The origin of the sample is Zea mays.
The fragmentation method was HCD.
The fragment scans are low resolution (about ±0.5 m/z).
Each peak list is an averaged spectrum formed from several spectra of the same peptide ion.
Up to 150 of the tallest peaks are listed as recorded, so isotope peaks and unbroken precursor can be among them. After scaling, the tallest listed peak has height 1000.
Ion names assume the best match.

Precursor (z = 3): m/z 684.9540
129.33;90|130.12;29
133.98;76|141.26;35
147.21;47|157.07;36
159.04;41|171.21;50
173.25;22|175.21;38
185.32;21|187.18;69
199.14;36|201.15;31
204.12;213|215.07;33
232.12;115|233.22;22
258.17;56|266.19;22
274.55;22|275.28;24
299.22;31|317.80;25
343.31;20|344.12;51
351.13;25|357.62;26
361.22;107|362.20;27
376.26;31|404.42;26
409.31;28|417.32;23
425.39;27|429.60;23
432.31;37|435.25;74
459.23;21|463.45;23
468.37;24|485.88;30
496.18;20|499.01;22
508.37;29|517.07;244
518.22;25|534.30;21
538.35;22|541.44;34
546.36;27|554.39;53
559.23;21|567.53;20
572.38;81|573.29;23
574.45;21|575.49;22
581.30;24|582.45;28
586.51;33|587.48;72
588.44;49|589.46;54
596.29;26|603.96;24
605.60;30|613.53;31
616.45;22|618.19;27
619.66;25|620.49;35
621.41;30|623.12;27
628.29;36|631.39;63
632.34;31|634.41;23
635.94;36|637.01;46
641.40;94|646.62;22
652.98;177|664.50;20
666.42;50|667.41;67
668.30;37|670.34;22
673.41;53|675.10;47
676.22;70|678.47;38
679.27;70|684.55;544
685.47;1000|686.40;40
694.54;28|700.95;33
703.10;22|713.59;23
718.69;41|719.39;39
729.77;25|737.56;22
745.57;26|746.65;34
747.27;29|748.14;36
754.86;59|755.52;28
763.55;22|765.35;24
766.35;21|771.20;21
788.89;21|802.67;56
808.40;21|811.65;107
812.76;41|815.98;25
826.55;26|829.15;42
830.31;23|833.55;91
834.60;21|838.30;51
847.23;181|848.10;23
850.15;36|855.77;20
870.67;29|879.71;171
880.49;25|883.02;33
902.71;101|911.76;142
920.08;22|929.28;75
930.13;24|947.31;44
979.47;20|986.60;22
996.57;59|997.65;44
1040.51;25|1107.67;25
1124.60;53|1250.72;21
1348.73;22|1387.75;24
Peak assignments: 147.21 [y1 +K] | 275.28 [y2 +Q] | 435.25 [y3 +C[+57.0215]] | 572.38 [y4 +H] | 719.39 [y5 +F] | 833.55 [y6 +N] | 996.57 [y7 +Y] | 1124.60 [y8 +Q] | 631.39 [y9++ +H] | 1348.73 [y10 +S] | 675.10 [y10++] | 754.86 [y11++ +C[+57.0215]] | 811.65 [y12++ +L] | 847.23 [y13++ +A] | 911.76 [y14++ +E] | 232.12 [b2 +C[+57.0215]A] | 361.22 [b3 +E] | 432.31 [b4 +A] | 929.28 [b8] | 258.17 [y2-NH3] | 979.47 [y7-NH3] | 204.12 [a2] | 362.20 [b3 isotope] | 573.29 [y4 isotope] | 834.60 [y6 isotope] | 930.13 [b8 isotope] | 997.65 [y7 isotope]
Best hit: C[+57.0215]AEALC[+57.0215]SHQYNFHC[+57.0215]QK - 99%
Formula: C85H125N27O27S3 | Intensity explained: 23%